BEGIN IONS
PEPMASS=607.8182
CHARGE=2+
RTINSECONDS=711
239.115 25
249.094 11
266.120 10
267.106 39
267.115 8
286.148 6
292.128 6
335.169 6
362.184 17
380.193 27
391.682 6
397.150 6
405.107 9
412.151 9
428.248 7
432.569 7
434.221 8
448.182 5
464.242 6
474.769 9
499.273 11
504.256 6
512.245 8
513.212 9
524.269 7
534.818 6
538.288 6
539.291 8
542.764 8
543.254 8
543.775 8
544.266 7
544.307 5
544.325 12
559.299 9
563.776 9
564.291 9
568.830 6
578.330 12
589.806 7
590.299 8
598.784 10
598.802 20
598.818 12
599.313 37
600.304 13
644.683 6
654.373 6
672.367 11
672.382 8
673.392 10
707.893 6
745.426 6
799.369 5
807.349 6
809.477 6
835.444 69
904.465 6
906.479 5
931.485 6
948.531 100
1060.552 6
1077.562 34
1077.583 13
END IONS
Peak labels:
  239.12 a2
  249.09 b2-H2O
  267.11 b2
  286.15 y2-NH3
  292.13 int. YQ
  362.18 b3-H2O
  380.19 b3
  391.68 b6-NH3^2+
  474.77 y7^2+
  512.25 b8-NH3^2+
  539.29 y8^2+
  543.25 b4
  544.33 y4
  598.82 precursor-H2O^2+
  599.31 precursor-NH3^2+
  672.38 y5
  799.37 b6
  835.44 y6
  931.49 y7-NH3
  948.53 y7
  1060.55 y8-NH3
  1077.56 y8
Ranked matches:
1. HELYQQLQR (99%)
Modifications: none
Chemical formula: C53H83N17O16
Theoretical neutral mass: 1213.6204 Da
Explained intensity: 58%
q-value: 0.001
Source protein: Plectin (Plec, Q9QXS1)
Residues: 3138-3146
Taxon: Mus musculus
Order not fixed by the main ion series: L7-R9

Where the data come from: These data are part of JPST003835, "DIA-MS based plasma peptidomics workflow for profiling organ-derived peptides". Origin (species): Mus musculus. Recorded for this sample: material: muscle; extract: endogenous peptide extract. The spectra come from peptides that were not subjected to protease digestion. These spectra were measured on timsTOF HT.